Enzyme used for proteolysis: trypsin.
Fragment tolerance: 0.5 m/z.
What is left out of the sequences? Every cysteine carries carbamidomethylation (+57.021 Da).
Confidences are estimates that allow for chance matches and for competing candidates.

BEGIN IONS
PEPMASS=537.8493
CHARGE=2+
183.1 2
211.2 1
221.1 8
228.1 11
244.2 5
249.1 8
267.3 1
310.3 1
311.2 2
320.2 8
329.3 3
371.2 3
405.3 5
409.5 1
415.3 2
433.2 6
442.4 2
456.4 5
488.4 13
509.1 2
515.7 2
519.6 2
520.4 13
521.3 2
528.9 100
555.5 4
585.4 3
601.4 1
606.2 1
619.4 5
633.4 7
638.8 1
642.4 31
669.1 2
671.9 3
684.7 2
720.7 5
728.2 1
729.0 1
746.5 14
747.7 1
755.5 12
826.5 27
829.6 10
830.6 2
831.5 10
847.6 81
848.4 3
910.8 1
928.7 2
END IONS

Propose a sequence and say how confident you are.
{"VKTLLPLYK": 0.99}

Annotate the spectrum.
b2 228.1
y2 310.3
b3 329.3
y3-H2O 405.3
b4 442.4
y8++ 488.4
y4 520.4
y4 isotope 521.3
prec-H2O++ 528.9
b5 555.5
y5 633.4
y6 746.5
y7-H2O 829.6
y7 847.6
y7 isotope 848.4
b8 928.7

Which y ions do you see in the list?
y2, y4, y5, y6, y7 and y8.

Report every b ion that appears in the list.
b2, b3, b4, b5 and b8.